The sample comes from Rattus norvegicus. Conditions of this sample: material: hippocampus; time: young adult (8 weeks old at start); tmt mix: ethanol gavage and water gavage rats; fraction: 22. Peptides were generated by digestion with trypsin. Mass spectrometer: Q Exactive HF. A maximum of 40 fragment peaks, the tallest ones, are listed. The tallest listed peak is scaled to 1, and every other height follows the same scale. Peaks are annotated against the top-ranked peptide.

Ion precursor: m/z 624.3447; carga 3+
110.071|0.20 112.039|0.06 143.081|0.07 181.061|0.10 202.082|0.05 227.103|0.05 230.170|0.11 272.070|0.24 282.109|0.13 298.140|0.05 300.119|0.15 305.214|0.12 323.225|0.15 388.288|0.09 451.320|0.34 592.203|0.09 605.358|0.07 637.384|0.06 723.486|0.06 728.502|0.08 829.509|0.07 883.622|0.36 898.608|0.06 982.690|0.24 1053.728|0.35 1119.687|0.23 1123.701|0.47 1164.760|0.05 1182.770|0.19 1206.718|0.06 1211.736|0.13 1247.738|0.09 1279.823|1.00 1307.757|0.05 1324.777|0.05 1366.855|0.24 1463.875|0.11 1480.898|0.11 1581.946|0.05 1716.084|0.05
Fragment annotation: 202.082 is int. NS, 227.103 is int. PE, 272.070 is b2-18, 298.140 is int. PEA, 305.214 is cleaved tag, 451.320 is y1, 592.203 is b5, 829.509 is int. PEAVK[TMTpro], 883.622 is y2, 982.690 is y3, 1053.728 is y4, 1164.760 is y5-18, 1182.770 is y5, 1279.823 is y6, 1366.855 is y7, 1463.875 is y8-17, 1480.898 is y8, 1581.946 is y9
Plausible peptides: {"[Acetyl]-SC[Carbamidomethyl]TNSPEAVK[TMTpro]K[TMTpro]": "99%"}
Modifications: acetylation on the N-terminus, carbamidomethylation on C2, a TMTpro tag on K10 and a TMTpro tag on K11
Monoisotopic mass: 1870.0115 Da
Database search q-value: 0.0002
Source protein: Protein MON2 homolog (Mon2, D3ZCG3)
Residues: 2-12
Species: Rattus norvegicus
Order not fixed by the main ion series: S1-C2